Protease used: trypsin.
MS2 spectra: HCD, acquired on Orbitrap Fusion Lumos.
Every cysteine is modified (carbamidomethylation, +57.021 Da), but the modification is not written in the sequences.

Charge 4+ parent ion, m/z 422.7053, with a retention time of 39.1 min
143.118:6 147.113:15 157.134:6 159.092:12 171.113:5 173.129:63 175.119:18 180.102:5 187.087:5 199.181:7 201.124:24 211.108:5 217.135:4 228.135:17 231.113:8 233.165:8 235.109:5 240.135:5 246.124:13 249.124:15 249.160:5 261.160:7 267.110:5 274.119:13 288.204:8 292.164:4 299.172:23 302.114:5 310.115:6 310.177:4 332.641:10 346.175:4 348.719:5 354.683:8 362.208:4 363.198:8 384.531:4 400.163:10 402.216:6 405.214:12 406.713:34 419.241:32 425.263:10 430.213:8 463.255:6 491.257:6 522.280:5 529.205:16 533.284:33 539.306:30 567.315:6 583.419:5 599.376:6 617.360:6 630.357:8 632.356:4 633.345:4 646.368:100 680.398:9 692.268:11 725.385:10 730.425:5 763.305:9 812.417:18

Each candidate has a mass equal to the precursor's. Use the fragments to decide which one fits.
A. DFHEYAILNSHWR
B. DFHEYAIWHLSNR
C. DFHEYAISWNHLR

C, that is, DFHEYAISWNHLR. Matching the b and y ions to the spectrum gives 9 for A, 9 for B and 13 for C.

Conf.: very high
Interpreted peaks:
- y1, 175.119
- y2, 288.204
- y3, 425.263
- y4, 539.306
- y5, 725.385
- y5^2+, 363.198
- y6, 812.417
- y6^2+, 406.713
- y7^2+, 463.255
- b3, 400.163
- b4, 529.205
- b5, 692.268
- b6, 763.305
- y4-NH3, 522.280
- y5-NH3^2+, 354.683
- a2, 235.109
- imm W, 159.092